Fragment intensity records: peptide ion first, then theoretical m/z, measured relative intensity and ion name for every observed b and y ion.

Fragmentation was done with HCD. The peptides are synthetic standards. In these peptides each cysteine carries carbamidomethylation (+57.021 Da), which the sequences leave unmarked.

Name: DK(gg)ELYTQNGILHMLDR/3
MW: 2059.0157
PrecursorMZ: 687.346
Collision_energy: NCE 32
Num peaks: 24
175.119 49 y1
290.146 11 y2
336.168 21 y5^2
358.172 23 b2
403.230 23 y3
487.215 37 b3
534.270 43 y4
534.785 15 y9^2
582.270 12 b9^2
598.814 10 y10^2
600.299 14 b4
649.338 79 y11^2
671.329 80 y5
730.869 59 y12^2
763.362 9 b5
784.413 100 y6
787.411 44 y13^2
851.933 33 y14^2
897.497 17 y7
954.519 43 y8
1068.562 46 y9
1196.620 20 y10
1297.668 18 y11
1460.731 9 y12

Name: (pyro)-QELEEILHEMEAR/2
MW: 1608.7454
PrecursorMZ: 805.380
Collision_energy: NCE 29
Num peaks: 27
175.119 9 y1
241.082 3 b2
246.156 37 y2
354.166 34 b3
375.199 7 y3
386.674 11 y6^2
443.216 9 y7^2
483.209 39 b4
499.758 14 y8^2
506.239 21 y4
564.279 18 y9^2
612.251 50 b5
628.801 14 y10^2
635.282 42 y5
685.343 13 y11^2
725.335 22 b6
772.341 100 y6
838.419 5 b7
885.425 92 y7
975.478 12 b8
998.509 30 y8
1104.521 11 b9
1127.551 19 y9
1235.561 4 b10
1256.594 6 y10
1364.604 13 b11
1435.641 3 b12

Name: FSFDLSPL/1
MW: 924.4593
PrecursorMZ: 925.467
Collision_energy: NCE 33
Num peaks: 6
229.155 100 y2
235.108 52 b2
316.187 27 y3
497.203 53 b4
610.287 10 b5
697.319 11 b6

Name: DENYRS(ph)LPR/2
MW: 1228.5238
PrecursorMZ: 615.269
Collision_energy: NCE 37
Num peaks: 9
175.119 77 y1
245.077 53 b2
272.172 100 y2
359.120 26 b3
385.256 32 y3
493.234 2 y7^2
522.183 6 b4
552.254 2 y4
678.284 21 b5